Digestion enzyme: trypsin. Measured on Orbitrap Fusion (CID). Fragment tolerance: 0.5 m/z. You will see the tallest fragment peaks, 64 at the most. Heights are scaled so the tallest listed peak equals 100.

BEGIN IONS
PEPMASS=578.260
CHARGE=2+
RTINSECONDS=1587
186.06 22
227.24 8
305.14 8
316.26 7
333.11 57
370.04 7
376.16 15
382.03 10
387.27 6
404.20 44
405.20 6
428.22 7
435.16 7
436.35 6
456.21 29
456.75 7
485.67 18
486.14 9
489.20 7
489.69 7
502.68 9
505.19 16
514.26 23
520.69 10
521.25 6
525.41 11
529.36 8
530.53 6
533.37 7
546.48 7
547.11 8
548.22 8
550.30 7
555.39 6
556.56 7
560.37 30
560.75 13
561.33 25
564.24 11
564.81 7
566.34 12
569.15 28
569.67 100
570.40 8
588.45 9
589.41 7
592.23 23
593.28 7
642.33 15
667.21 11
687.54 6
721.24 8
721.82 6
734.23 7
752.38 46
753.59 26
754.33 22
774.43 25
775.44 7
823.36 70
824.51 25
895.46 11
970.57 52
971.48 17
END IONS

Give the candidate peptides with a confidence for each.
NAFAC(+57.02)STTQR (very strong)

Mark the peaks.
y4 at 505.19, y5 at 592.23, y6 at 752.38, y7 at 823.36, y8 at 970.57, y8^2 at 485.67, y9^2 at 521.25, b2 at 186.06, b3 at 333.11, b5 at 564.24, b3-NH3 at 316.26, b5-NH3 at 547.11, a3 at 305.14, a4 at 376.16, y3 or b4 at 404.20, prec-H2O^2 at 569.67, y5+i at 593.28, y7+i at 824.51, y8+i at 971.48

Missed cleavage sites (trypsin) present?
It has none.

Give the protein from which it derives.
Uncharacterized protein (AB1Y20_011194, A0AB34INW5), residues 2965 to 2974.

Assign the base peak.
At m/z 569.67 the ion is prec-H2O^2, which denotes the whole peptide after loss of water.